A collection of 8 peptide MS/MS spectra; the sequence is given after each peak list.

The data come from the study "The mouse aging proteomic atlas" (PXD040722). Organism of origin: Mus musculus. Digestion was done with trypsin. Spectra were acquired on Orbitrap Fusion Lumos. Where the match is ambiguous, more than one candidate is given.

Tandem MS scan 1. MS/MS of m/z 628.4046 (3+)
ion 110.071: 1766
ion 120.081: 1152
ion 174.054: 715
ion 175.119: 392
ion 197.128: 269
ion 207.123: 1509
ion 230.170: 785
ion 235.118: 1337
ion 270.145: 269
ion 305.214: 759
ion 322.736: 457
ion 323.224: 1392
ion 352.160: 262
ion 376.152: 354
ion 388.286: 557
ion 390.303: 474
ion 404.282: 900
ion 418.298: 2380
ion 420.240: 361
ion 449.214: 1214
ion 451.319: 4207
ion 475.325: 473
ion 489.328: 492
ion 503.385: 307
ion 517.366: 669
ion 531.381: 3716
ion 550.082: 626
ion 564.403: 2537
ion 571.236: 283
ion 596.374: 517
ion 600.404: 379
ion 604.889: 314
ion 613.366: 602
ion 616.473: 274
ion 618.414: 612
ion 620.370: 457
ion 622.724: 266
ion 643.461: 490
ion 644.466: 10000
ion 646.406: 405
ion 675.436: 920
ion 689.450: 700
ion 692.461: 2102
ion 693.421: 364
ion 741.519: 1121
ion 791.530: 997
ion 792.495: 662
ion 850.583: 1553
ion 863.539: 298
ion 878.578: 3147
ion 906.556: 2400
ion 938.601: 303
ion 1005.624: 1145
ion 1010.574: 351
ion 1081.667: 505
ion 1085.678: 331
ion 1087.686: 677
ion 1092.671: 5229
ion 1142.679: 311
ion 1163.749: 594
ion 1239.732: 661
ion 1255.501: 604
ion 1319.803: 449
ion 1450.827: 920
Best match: [TMTpro]-LILPHVDVQLK[TMTpro], firm
Modifications: a TMTpro tag on the N-terminus and a TMTpro tag on K11
Error: +1.0 ppm
Matched intensity: 74%
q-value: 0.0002
Protein: Isocitrate dehydrogenase [NADP], mitochondrial (Idh2, P54071)
Observed mass: 1882.192 Da
Annotated peaks:
ion 110.071: 1766 "immonium H"
ion 120.081: 1152 "?"
ion 174.054: 715 "?"
ion 175.119: 392 "?"
ion 197.128: 269 "?"
ion 207.123: 1509 "PH-CO internal"
ion 230.170: 785 "?"
ion 235.118: 1337 "PH internal"
ion 270.145: 269 "?"
ion 305.214: 759 "cleaved tag"
ion 322.736: 457 "?"
ion 323.224: 1392 "?"
ion 352.160: 262 "HVD internal"
ion 376.152: 354 "?"
ion 388.286: 557 "?"
ion 390.303: 474 "a1"
ion 404.282: 900 "?"
ion 418.298: 2380 "b1"
ion 420.240: 361 "?"
ion 449.214: 1214 "PHVD internal"
ion 451.319: 4207 "y1"
ion 475.325: 473 "?"
ion 489.328: 492 "b6(2+)"
ion 503.385: 307 "a2"
ion 517.366: 669 "?"
ion 531.381: 3716 "b2"
ion 550.082: 626 "?"
ion 564.403: 2537 "y2"
ion 571.236: 283 "?"
ion 596.374: 517 "b8(2+)"
ion 600.404: 379 "?"
ion 604.889: 314 "?"
ion 613.366: 602 "?"
ion 616.473: 274 "a3"
ion 618.414: 612 "?"
ion 620.370: 457 "y8(2+)"
ion 622.724: 266 "precursor-NH3(3+)"
ion 643.461: 490 "?"
ion 644.466: 10000 "b3"
ion 646.406: 405 "?"
ion 675.436: 920 "y3-NH3"
ion 689.450: 700 "?"
ion 692.461: 2102 "y3"
ion 693.421: 364 "?"
ion 741.519: 1121 "b4"
ion 791.530: 997 "y4"
ion 792.495: 662 "?"
ion 850.583: 1553 "a5"
ion 863.539: 298 "?"
ion 878.578: 3147 "b5"
ion 906.556: 2400 "y5"
ion 938.601: 303 "?"
ion 1005.624: 1145 "y6"
ion 1010.574: 351 "?"
ion 1081.667: 505 "?"
ion 1085.678: 331 "?"
ion 1087.686: 677 "?"
ion 1092.671: 5229 "b7"
ion 1142.679: 311 "y7"
ion 1163.749: 594 "?"
ion 1239.732: 661 "y8"
ion 1255.501: 604 "?"
ion 1319.803: 449 "b9"
ion 1450.827: 920 "?"

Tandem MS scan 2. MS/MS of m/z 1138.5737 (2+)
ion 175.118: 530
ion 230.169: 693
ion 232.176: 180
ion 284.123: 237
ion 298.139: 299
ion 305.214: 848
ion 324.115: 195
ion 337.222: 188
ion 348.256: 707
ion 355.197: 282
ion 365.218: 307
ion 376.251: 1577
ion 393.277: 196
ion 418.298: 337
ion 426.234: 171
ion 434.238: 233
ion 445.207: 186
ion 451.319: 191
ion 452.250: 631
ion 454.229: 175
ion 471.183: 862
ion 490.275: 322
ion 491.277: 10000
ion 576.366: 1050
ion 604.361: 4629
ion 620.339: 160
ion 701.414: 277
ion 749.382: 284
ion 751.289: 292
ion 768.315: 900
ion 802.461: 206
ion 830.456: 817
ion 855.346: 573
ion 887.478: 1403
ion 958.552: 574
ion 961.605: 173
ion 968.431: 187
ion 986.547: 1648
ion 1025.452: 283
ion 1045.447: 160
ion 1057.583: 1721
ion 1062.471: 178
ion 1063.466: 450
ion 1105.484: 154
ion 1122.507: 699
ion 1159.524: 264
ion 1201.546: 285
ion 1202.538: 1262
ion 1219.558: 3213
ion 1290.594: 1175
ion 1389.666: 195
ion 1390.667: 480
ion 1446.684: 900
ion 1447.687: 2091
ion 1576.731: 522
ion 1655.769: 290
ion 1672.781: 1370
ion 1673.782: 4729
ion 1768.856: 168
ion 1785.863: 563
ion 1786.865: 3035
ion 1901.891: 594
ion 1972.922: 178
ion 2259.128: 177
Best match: [+304.2071]-ADLPEGVAPPGLSPAEFC[+45.9877]R, good
Observed mass: 2275.133 Da
Annotated peaks:
ion 175.118: 530 "y1"
ion 230.169: 693 "?"
ion 232.176: 180 "?"
ion 284.123: 237 "PEG internal"
ion 298.139: 299 "PAE internal"
ion 305.214: 848 "cleaved tag"
ion 324.115: 195 "y2"
ion 337.222: 188 "?"
ion 348.256: 707 "a1"
ion 355.197: 282 "PGLS internal"
ion 365.218: 307 "VAPP internal"
ion 376.251: 1577 "b1"
ion 393.277: 196 "?"
ion 418.298: 337 "?"
ion 426.234: 171 "?"
ion 434.238: 233 "?"
ion 445.207: 186 "PAEF internal"
ion 451.319: 191 "?"
ion 452.250: 631 "PPGLS internal"
ion 454.229: 175 "PEGVA internal"
ion 471.183: 862 "y3"
ion 490.275: 322 "?"
ion 491.277: 10000 "b2"
ion 576.366: 1050 "a3"
ion 604.361: 4629 "b3"
ion 620.339: 160 "?"
ion 701.414: 277 "b4"
ion 749.382: 284 "?"
ion 751.289: 292 "y6-NH3"
ion 768.315: 900 "y6"
ion 802.461: 206 "a5"
ion 830.456: 817 "b5"
ion 855.346: 573 "y7"
ion 887.478: 1403 "b6"
ion 958.552: 574 "a7"
ion 961.605: 173 "?"
ion 968.431: 187 "y8"
ion 986.547: 1648 "b7"
ion 1025.452: 283 "y9"
ion 1045.447: 160 "?"
ion 1057.583: 1721 "b8"
ion 1062.471: 178 "?"
ion 1063.466: 450 "?"
ion 1105.484: 154 "y10-NH3"
ion 1122.507: 699 "y10"
ion 1159.524: 264 "?"
ion 1201.546: 285 "y11-H2O"
ion 1202.538: 1262 "y11-NH3"
ion 1219.558: 3213 "y11"
ion 1290.594: 1175 "y12"
ion 1389.666: 195 "y13"
ion 1390.667: 480 "?"
ion 1446.684: 900 "y14"
ion 1447.687: 2091 "?"
ion 1576.731: 522 "?"
ion 1655.769: 290 "?"
ion 1672.781: 1370 "y16"
ion 1673.782: 4729 "?"
ion 1768.856: 168 "?"
ion 1785.863: 563 "y17"
ion 1786.865: 3035 "?"
ion 1901.891: 594 "?"
ion 1972.922: 178 "?"
ion 2259.128: 177 "?"

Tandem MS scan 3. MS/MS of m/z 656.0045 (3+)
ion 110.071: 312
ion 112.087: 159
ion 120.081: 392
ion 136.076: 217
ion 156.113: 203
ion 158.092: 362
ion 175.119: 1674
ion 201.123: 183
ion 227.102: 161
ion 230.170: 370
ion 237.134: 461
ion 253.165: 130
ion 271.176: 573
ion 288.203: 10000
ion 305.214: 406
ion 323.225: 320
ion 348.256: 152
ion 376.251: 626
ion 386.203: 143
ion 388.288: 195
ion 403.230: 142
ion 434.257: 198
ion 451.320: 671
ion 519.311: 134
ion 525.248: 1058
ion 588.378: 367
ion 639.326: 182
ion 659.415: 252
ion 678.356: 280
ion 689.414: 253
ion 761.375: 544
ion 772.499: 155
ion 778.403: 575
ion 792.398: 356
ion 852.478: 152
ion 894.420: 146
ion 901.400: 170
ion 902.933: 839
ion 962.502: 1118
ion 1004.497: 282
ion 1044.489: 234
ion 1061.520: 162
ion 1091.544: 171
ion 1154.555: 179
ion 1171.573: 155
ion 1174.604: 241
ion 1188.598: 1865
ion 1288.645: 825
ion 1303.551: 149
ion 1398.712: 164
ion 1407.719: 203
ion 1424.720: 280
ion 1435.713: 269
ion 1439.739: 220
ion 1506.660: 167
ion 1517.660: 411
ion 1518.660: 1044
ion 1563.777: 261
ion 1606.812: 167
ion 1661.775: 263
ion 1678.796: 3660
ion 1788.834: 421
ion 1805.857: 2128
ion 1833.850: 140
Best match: [+304.2071]-AC[+45.9877]PRPEGLNFQDLR, good
Protein: Replication protein A 32 kDa subunit (Rpa2, Q62193)
Observed mass: 1964.992 Da
Annotated peaks:
ion 110.071: 312 "?"
ion 112.087: 159 "immonium R-NH3"
ion 120.081: 392 "immonium F"
ion 136.076: 217 "?"
ion 156.113: 203 "?"
ion 158.092: 362 "y1-NH3"
ion 175.119: 1674 "y1"
ion 201.123: 183 "?"
ion 227.102: 161 "PE internal"
ion 230.170: 370 "?"
ion 237.134: 461 "?"
ion 253.165: 130 "?"
ion 271.176: 573 "y2-NH3"
ion 288.203: 10000 "y2"
ion 305.214: 406 "cleaved tag"
ion 323.225: 320 "?"
ion 348.256: 152 "a1"
ion 376.251: 626 "b1"
ion 386.203: 143 "y3-NH3"
ion 388.288: 195 "?"
ion 403.230: 142 "y3"
ion 434.257: 198 "?"
ion 451.320: 671 "?"
ion 519.311: 134 "?"
ion 525.248: 1058 "b2"
ion 588.378: 367 "?"
ion 639.326: 182 "?"
ion 659.415: 252 "?"
ion 678.356: 280 "y5"
ion 689.414: 253 "?"
ion 761.375: 544 "b4-NH3"
ion 772.499: 155 "?"
ion 778.403: 575 "b4"
ion 792.398: 356 "y6"
ion 852.478: 152 "?"
ion 894.420: 146 "?"
ion 901.400: 170 "?"
ion 902.933: 839 "?"
ion 962.502: 1118 "y8"
ion 1004.497: 282 "b6"
ion 1044.489: 234 "b7-NH3"
ion 1061.520: 162 "b7"
ion 1091.544: 171 "y9"
ion 1154.555: 179 "?"
ion 1171.573: 155 "y10-NH3"
ion 1174.604: 241 "b8"
ion 1188.598: 1865 "y10"
ion 1288.645: 825 "b9"
ion 1303.551: 149 "?"
ion 1398.712: 164 "?"
ion 1407.719: 203 "a10"
ion 1424.720: 280 "y12-NH3"
ion 1435.713: 269 "b10"
ion 1439.739: 220 "?"
ion 1506.660: 167 "?"
ion 1517.660: 411 "?"
ion 1518.660: 1044 "?"
ion 1563.777: 261 "b11"
ion 1606.812: 167 "?"
ion 1661.775: 263 "b12-NH3"
ion 1678.796: 3660 "b12"
ion 1788.834: 421 "?"
ion 1805.857: 2128 "?"
ion 1833.850: 140 "?"

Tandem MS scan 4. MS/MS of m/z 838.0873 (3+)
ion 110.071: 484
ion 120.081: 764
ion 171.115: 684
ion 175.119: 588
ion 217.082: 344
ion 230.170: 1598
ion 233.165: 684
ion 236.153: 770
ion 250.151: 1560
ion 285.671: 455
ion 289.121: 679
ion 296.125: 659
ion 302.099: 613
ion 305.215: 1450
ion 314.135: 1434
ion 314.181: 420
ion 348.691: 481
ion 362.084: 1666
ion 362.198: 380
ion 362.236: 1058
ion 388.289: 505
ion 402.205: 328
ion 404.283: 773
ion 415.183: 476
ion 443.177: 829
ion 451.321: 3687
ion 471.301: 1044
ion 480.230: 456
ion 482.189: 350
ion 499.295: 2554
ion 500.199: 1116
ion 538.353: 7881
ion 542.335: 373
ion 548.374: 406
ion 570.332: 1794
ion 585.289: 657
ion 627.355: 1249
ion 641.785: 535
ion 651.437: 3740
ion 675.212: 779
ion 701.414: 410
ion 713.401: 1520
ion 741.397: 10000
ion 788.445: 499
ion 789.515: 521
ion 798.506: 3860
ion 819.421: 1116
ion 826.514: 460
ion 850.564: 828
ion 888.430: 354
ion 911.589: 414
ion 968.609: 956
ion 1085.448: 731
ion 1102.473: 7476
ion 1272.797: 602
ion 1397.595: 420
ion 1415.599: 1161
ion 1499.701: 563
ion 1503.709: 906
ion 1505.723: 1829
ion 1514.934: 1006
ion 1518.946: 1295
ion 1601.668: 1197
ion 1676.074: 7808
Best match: [+304.2071]-GHAGNPC[+45.9877]DPTDEGIFISK[+304.2071], good
Protein: Protein scribble homolog (Scrib, Q80U72)
Observed mass: 2511.240 Da
Annotated peaks:
ion 110.071: 484 "immonium H"
ion 120.081: 764 "immonium F"
ion 171.115: 684 "?"
ion 175.119: 588 "?"
ion 217.082: 344 "TD internal"
ion 230.170: 1598 "?"
ion 233.165: 684 "?"
ion 236.153: 770 "?"
ion 250.151: 1560 "b2(2+)"
ion 285.671: 455 "b3(2+)"
ion 289.121: 679 "?"
ion 296.125: 659 "DPT-H2O internal"
ion 302.099: 613 "DEG internal"
ion 305.215: 1450 "cleaved tag"
ion 314.135: 1434 "DPT internal"
ion 314.181: 420 "b4(2+)"
ion 348.691: 481 "?"
ion 362.084: 1666 "PC[+45.9877]D internal"
ion 362.198: 380 "b5-H2O(2+)"
ion 362.236: 1058 "b1"
ion 388.289: 505 "?"
ion 402.205: 328 "?"
ion 404.283: 773 "?"
ion 415.183: 476 "DEGI internal"
ion 443.177: 829 "PTDE internal"
ion 451.321: 3687 "y1"
ion 471.301: 1044 "a2"
ion 480.230: 456 "?"
ion 482.189: 350 "?"
ion 499.295: 2554 "b2"
ion 500.199: 1116 "PTDEG internal"
ion 538.353: 7881 "y2"
ion 542.335: 373 "a3"
ion 548.374: 406 "?"
ion 570.332: 1794 "b3"
ion 585.289: 657 "?"
ion 627.355: 1249 "b4"
ion 641.785: 535 "b10-H2O(2+)"
ion 651.437: 3740 "y3"
ion 675.212: 779 "PC[+45.9877]DPTD internal"
ion 701.414: 410 "?"
ion 713.401: 1520 "a5"
ion 741.397: 10000 "b5"
ion 788.445: 499 "?"
ion 789.515: 521 "?"
ion 798.506: 3860 "y4"
ion 819.421: 1116 "?"
ion 826.514: 460 "?"
ion 850.564: 828 "?"
ion 888.430: 354 "?"
ion 911.589: 414 "y5"
ion 968.609: 956 "y6"
ion 1085.448: 731 "b8-NH3"
ion 1102.473: 7476 "b8"
ion 1272.797: 602 "?"
ion 1397.595: 420 "b11-H2O"
ion 1415.599: 1161 "b11"
ion 1499.701: 563 "?"
ion 1503.709: 906 "?"
ion 1505.723: 1829 "?"
ion 1514.934: 1006 "?"
ion 1518.946: 1295 "?"
ion 1601.668: 1197 "b13"
ion 1676.074: 7808 "?"

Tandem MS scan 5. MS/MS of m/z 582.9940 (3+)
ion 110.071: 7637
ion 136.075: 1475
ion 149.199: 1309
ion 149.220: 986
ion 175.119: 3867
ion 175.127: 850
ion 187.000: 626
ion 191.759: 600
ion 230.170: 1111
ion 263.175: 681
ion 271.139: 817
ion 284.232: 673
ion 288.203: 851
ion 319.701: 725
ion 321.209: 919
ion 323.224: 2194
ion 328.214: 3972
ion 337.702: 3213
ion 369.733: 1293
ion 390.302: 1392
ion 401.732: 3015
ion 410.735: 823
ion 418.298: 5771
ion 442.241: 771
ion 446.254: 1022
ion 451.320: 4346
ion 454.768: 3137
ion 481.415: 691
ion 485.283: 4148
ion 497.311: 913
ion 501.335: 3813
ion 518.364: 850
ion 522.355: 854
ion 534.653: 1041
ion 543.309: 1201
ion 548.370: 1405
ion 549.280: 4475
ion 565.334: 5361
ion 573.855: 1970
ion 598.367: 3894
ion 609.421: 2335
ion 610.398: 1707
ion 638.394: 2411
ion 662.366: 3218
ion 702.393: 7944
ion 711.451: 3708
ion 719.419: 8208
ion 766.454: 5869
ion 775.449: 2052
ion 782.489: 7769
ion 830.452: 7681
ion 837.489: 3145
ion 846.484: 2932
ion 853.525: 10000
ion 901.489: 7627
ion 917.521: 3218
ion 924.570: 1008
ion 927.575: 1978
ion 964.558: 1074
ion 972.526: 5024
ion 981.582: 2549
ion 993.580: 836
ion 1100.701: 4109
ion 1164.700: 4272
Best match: [TMTpro]-LM[Oxidation]HQAALLGGM[Oxidation]IR, firm
Modifications: a TMTpro tag on the N-terminus, oxidation on M2 and oxidation on M11
Error: -0.2 ppm
Matched intensity: 64%
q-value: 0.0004
Protein: Thioredoxin reductase 2, mitochondrial (Txnrd2, Q9JLT4)
Observed mass: 1745.960 Da
Annotated peaks:
ion 110.071: 7637 "immonium H"
ion 136.075: 1475 "?"
ion 149.199: 1309 "?"
ion 149.220: 986 "?"
ion 175.119: 3867 "y1"
ion 175.127: 850 "?"
ion 187.000: 626 "?"
ion 191.759: 600 "?"
ion 230.170: 1111 "?"
ion 263.175: 681 "?"
ion 271.139: 817 "QAA internal"
ion 284.232: 673 "?"
ion 288.203: 851 "y2"
ion 319.701: 725 "?"
ion 321.209: 919 "?"
ion 323.224: 2194 "?"
ion 328.214: 3972 "?"
ion 337.702: 3213 "?"
ion 369.733: 1293 "?"
ion 390.302: 1392 "a1"
ion 401.732: 3015 "?"
ion 410.735: 823 "?"
ion 418.298: 5771 "b1"
ion 442.241: 771 "b5-H2O(2+)"
ion 446.254: 1022 "?"
ion 451.320: 4346 "?"
ion 454.768: 3137 "?"
ion 481.415: 691 "?"
ion 485.283: 4148 "y5-CH4SO"
ion 497.311: 913 "?"
ion 501.335: 3813 "b2-CH4SO"
ion 518.364: 850 "?"
ion 522.355: 854 "?"
ion 534.653: 1041 "?"
ion 543.309: 1201 "b7(2+)"
ion 548.370: 1405 "?"
ion 549.280: 4475 "y5"
ion 565.334: 5361 "b2"
ion 573.855: 1970 "?"
ion 598.367: 3894 "y6-CH4SO"
ion 609.421: 2335 "?"
ion 610.398: 1707 "?"
ion 638.394: 2411 "b3-CH4SO"
ion 662.366: 3218 "y6"
ion 702.393: 7944 "b3"
ion 711.451: 3708 "y7-CH4SO"
ion 719.419: 8208 "?"
ion 766.454: 5869 "b4-CH4SO"
ion 775.449: 2052 "y7"
ion 782.489: 7769 "y8-CH4SO"
ion 830.452: 7681 "b4"
ion 837.489: 3145 "b5-CH4SO"
ion 846.484: 2932 "y8"
ion 853.525: 10000 "y9-CH4SO"
ion 901.489: 7627 "b5"
ion 917.521: 3218 "y9"
ion 924.570: 1008 "?"
ion 927.575: 1978 "?"
ion 964.558: 1074 "?"
ion 972.526: 5024 "b6"
ion 981.582: 2549 "y10-CH4SO"
ion 993.580: 836 "?"
ion 1100.701: 4109 "?"
ion 1164.700: 4272 "?"

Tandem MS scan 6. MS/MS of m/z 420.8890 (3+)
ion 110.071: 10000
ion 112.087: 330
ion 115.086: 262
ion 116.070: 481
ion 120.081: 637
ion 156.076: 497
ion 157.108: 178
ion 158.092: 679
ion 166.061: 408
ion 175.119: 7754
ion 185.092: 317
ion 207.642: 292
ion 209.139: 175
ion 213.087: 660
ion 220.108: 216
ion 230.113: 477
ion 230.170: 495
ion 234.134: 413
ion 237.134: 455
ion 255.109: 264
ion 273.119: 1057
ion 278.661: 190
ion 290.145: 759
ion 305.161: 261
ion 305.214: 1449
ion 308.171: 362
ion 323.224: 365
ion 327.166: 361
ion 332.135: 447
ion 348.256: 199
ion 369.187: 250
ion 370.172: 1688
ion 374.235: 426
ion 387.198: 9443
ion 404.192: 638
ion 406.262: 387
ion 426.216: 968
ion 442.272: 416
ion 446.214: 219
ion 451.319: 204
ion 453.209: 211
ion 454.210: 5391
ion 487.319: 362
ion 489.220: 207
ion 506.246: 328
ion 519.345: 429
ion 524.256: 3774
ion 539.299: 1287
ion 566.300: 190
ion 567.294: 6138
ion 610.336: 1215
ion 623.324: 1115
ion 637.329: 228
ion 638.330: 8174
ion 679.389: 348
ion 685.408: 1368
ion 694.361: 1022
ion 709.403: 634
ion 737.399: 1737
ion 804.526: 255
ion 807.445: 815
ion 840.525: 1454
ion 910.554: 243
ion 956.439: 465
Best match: [+304.2071]-C[+45.9877]LAVHPDR, good
Protein: Echinoderm microtubule-associated protein-like 1 (Eml1, Q05BC3)
Observed mass: 1259.645 Da
Annotated peaks:
ion 110.071: 10000 "immonium H"
ion 112.087: 330 "immonium R-NH3"
ion 115.086: 262 "?"
ion 116.070: 481 "?"
ion 120.081: 637 "?"
ion 156.076: 497 "?"
ion 157.108: 178 "y1-H2O"
ion 158.092: 679 "y1-NH3"
ion 166.061: 408 "?"
ion 175.119: 7754 "y1"
ion 185.092: 317 "PD-CO internal"
ion 207.642: 292 "?"
ion 209.139: 175 "VH-CO internal"
ion 213.087: 660 "PD internal"
ion 220.108: 216 "?"
ion 230.113: 477 "?"
ion 230.170: 495 "?"
ion 234.134: 413 "?"
ion 237.134: 455 "VH internal"
ion 255.109: 264 "?"
ion 273.119: 1057 "y2-NH3"
ion 278.661: 190 "?"
ion 290.145: 759 "y2"
ion 305.161: 261 "?"
ion 305.214: 1449 "cleaved tag"
ion 308.171: 362 "AVH internal"
ion 323.224: 365 "?"
ion 327.166: 361 "?"
ion 332.135: 447 "?"
ion 348.256: 199 "?"
ion 369.187: 250 "y3-H2O"
ion 370.172: 1688 "y3-NH3"
ion 374.235: 426 "?"
ion 387.198: 9443 "y3"
ion 404.192: 638 "?"
ion 406.262: 387 "?"
ion 426.216: 968 "a1"
ion 442.272: 416 "?"
ion 446.214: 219 "?"
ion 451.319: 204 "?"
ion 453.209: 211 "?"
ion 454.210: 5391 "b1"
ion 487.319: 362 "?"
ion 489.220: 207 "?"
ion 506.246: 328 "y4-H2O"
ion 519.345: 429 "?"
ion 524.256: 3774 "y4"
ion 539.299: 1287 "a2"
ion 566.300: 190 "?"
ion 567.294: 6138 "b2"
ion 610.336: 1215 "a3"
ion 623.324: 1115 "y5"
ion 637.329: 228 "?"
ion 638.330: 8174 "b3"
ion 679.389: 348 "?"
ion 685.408: 1368 "?"
ion 694.361: 1022 "y6"
ion 709.403: 634 "a4"
ion 737.399: 1737 "b4"
ion 804.526: 255 "?"
ion 807.445: 815 "y7"
ion 840.525: 1454 "?"
ion 910.554: 243 "?"
ion 956.439: 465 "?"

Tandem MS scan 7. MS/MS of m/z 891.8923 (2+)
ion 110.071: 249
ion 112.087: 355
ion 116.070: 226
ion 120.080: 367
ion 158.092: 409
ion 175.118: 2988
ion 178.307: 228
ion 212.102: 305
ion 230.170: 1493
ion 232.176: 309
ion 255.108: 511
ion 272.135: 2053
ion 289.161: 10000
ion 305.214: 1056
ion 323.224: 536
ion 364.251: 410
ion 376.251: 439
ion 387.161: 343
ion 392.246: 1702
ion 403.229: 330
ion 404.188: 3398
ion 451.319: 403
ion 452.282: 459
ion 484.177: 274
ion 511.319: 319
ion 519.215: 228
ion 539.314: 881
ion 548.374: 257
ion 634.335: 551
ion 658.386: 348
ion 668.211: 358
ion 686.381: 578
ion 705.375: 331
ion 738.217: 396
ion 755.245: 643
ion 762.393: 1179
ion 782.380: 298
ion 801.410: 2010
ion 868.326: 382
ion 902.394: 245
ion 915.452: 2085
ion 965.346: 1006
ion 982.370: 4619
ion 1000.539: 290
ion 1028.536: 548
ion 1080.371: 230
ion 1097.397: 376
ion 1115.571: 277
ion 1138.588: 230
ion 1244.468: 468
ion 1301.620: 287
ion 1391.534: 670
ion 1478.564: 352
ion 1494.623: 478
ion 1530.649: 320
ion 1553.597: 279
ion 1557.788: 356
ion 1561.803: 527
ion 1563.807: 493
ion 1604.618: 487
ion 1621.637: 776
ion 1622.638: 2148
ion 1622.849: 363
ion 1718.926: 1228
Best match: [+304.2071]-SFFDNISC[+45.9877]DDNR, good
Protein: Protein LSM14 homolog A (Lsm14a, Q8K2F8)
Observed mass: 1781.770 Da
Annotated peaks:
ion 110.071: 249 "?"
ion 112.087: 355 "immonium R-NH3"
ion 116.070: 226 "?"
ion 120.080: 367 "immonium F"
ion 158.092: 409 "y1-NH3"
ion 175.118: 2988 "y1"
ion 178.307: 228 "?"
ion 212.102: 305 "?"
ion 230.170: 1493 "?"
ion 232.176: 309 "?"
ion 255.108: 511 "?"
ion 272.135: 2053 "y2-NH3"
ion 289.161: 10000 "y2"
ion 305.214: 1056 "cleaved tag"
ion 323.224: 536 "?"
ion 364.251: 410 "a1"
ion 376.251: 439 "?"
ion 387.161: 343 "y3-NH3"
ion 392.246: 1702 "b1"
ion 403.229: 330 "?"
ion 404.188: 3398 "y3"
ion 451.319: 403 "?"
ion 452.282: 459 "?"
ion 484.177: 274 "?"
ion 511.319: 319 "a2"
ion 519.215: 228 "y4"
ion 539.314: 881 "b2"
ion 548.374: 257 "?"
ion 634.335: 551 "?"
ion 658.386: 348 "a3"
ion 668.211: 358 "y5"
ion 686.381: 578 "b3"
ion 705.375: 331 "?"
ion 738.217: 396 "y6-NH3"
ion 755.245: 643 "y6"
ion 762.393: 1179 "?"
ion 782.380: 298 "?"
ion 801.410: 2010 "b4"
ion 868.326: 382 "y7"
ion 902.394: 245 "?"
ion 915.452: 2085 "b5"
ion 965.346: 1006 "y8-NH3"
ion 982.370: 4619 "y8"
ion 1000.539: 290 "a6"
ion 1028.536: 548 "b6"
ion 1080.371: 230 "y9-NH3"
ion 1097.397: 376 "y9"
ion 1115.571: 277 "b7"
ion 1138.588: 230 "?"
ion 1244.468: 468 "y10"
ion 1301.620: 287 "?"
ion 1391.534: 670 "y11"
ion 1478.564: 352 "?"
ion 1494.623: 478 "b10"
ion 1530.649: 320 "?"
ion 1553.597: 279 "?"
ion 1557.788: 356 "?"
ion 1561.803: 527 "?"
ion 1563.807: 493 "?"
ion 1604.618: 487 "?"
ion 1621.637: 776 "?"
ion 1622.638: 2148 "?"
ion 1622.849: 363 "?"
ion 1718.926: 1228 "?"

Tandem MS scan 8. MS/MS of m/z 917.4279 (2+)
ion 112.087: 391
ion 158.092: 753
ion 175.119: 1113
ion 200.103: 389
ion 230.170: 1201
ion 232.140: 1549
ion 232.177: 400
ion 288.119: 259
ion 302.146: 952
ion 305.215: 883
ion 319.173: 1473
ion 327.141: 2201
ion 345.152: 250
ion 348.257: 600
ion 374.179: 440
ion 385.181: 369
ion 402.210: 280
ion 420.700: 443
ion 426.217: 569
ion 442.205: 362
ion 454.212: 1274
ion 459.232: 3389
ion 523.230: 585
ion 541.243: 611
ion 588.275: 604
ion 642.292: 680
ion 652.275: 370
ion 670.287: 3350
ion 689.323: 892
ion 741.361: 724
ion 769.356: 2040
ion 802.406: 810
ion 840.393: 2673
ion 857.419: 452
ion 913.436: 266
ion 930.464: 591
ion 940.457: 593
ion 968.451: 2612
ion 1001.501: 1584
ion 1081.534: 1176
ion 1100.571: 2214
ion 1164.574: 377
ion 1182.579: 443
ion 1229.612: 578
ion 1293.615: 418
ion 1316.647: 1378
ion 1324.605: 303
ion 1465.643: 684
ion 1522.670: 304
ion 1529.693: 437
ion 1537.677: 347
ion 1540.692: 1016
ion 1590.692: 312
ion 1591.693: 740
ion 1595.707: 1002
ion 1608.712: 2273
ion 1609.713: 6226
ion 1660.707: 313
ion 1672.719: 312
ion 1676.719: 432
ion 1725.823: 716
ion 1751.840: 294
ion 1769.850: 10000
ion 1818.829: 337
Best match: [+304.2071]-C[+45.9877]SEVAQLTEGM[+15.9949]SGR, good
Protein: ATPase family AAA domain-containing protein 3A (Atad3a, Q925I1)
Observed mass: 1832.841 Da
Annotated peaks:
ion 112.087: 391 "immonium R-NH3"
ion 158.092: 753 "y1-NH3"
ion 175.119: 1113 "y1"
ion 200.103: 389 "?"
ion 230.170: 1201 "?"
ion 232.140: 1549 "y2"
ion 232.177: 400 "?"
ion 288.119: 259 "TEG internal"
ion 302.146: 952 "y3-NH3"
ion 305.215: 883 "cleaved tag"
ion 319.173: 1473 "y3"
ion 327.141: 2201 "?"
ion 345.152: 250 "?"
ion 348.257: 600 "?"
ion 374.179: 440 "?"
ion 385.181: 369 "?"
ion 402.210: 280 "y4-CH4SO"
ion 420.700: 443 "?"
ion 426.217: 569 "a1"
ion 442.205: 362 "?"
ion 454.212: 1274 "b1"
ion 459.232: 3389 "y5-CH4SO"
ion 523.230: 585 "y5"
ion 541.243: 611 "b2"
ion 588.275: 604 "y6-CH4SO"
ion 642.292: 680 "a3"
ion 652.275: 370 "y6"
ion 670.287: 3350 "b3"
ion 689.323: 892 "y7-CH4SO"
ion 741.361: 724 "a4"
ion 769.356: 2040 "b4"
ion 802.406: 810 "y8-CH4SO"
ion 840.393: 2673 "b5"
ion 857.419: 452 "?"
ion 913.436: 266 "?"
ion 930.464: 591 "y9-CH4SO"
ion 940.457: 593 "a6"
ion 968.451: 2612 "b6"
ion 1001.501: 1584 "y10-CH4SO"
ion 1081.534: 1176 "b7"
ion 1100.571: 2214 "y11-CH4SO"
ion 1164.574: 377 "y11"
ion 1182.579: 443 "b8"
ion 1229.612: 578 "y12-CH4SO"
ion 1293.615: 418 "y12"
ion 1316.647: 1378 "y13-CH4SO"
ion 1324.605: 303 "?"
ion 1465.643: 684 "?"
ion 1522.670: 304 "?"
ion 1529.693: 437 "?"
ion 1537.677: 347 "?"
ion 1540.692: 1016 "?"
ion 1590.692: 312 "?"
ion 1591.693: 740 "?"
ion 1595.707: 1002 "?"
ion 1608.712: 2273 "?"
ion 1609.713: 6226 "?"
ion 1660.707: 313 "?"
ion 1672.719: 312 "?"
ion 1676.719: 432 "?"
ion 1725.823: 716 "?"
ion 1751.840: 294 "?"
ion 1769.850: 10000 "?"
ion 1818.829: 337 "?"